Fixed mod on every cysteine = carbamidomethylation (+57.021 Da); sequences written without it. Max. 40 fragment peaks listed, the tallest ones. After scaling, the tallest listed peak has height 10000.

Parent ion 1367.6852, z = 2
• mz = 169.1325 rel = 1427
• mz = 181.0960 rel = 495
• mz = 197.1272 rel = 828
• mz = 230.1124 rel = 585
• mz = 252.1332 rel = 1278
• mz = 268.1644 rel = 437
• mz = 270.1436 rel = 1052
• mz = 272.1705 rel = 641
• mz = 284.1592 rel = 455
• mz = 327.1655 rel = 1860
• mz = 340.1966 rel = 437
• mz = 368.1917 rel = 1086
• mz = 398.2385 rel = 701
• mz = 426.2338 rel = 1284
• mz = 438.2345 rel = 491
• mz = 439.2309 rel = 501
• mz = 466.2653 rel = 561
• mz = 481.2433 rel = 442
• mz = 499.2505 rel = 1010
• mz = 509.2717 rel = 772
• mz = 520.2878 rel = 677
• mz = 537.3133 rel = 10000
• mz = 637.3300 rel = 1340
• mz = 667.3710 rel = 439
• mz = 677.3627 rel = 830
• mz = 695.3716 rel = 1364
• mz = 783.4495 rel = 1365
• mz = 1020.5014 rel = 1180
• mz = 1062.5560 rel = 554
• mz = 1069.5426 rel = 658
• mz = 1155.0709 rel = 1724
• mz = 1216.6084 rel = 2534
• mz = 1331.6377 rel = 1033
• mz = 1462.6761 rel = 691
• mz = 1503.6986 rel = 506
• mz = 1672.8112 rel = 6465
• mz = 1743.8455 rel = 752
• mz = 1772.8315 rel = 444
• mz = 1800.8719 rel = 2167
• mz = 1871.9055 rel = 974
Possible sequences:
#1 SAAPVPTAPAAGAPLMDFGNDFVPPAPR [0.99]
Mods: none; Monoisotopic mass: 2733.3585 Da; Matched intensity: 89%; Cleavages seen: 15 of 27; Protein match: Reticulon-4 (RTN4, Q9NQC3); Location: 64-91; Organism: Homo sapiens; Cleavage: one end was not made by the enzyme; Order not shown by the fragments: S1-A3, P6-A8, P9-A10, P14-L15, G19-D21, F22-V23, P24-A26, P27-R28
Ion assignments:
| m/z | ion |
|---|---|
| 169.1325 | int(PV-CO) |
| 197.1272 | int(PV) |
| 230.1124 | b3+ |
| 252.1332 | int(PTA-H2O) |
| 268.1644 | int(APV) |
| 270.1436 | int(PTA) |
| 272.1705 | y2+ |
| 327.1655 | b4+ |
| 368.1917 | int(PAAGA) |
| 398.2385 | a5+ |
| 426.2338 | b5+ |
| 438.2345 | int(PTAPA) |
| 466.2653 | int(PVPTA) |
| 509.2717 | int(PTAPAA) |
| 520.2878 | y5-NH3+ |
| 537.3133 | y5+ |
| 667.3710 | a8+ |
| 677.3627 | b8-H2O+ |
| 695.3716 | b8+ |
| 783.4495 | y7+ |
| 1020.5014 | y20++ |
| 1062.5560 | b13+ |
| 1069.5426 | y10+ |
| 1155.0709 | y23++ |
| 1216.6084 | y11+ |
| 1331.6377 | y12+ |
| 1462.6761 | y13+ |
| 1672.8112 | y15+ |
| 1743.8455 | y16+ |
| 1800.8719 | y17+ |
| 1871.9055 | y18+ |

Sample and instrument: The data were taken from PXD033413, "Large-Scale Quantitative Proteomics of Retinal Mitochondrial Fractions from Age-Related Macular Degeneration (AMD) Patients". The sample material stems from Homo sapiens. Sample details: material: retinal pigment epithelium, organelle-enriched fraction; clinical group: no AMD (Minnesota Grading System stage 1). For digestion, trypsin was used. Mass spectrometer used: Orbitrap Fusion Lumos.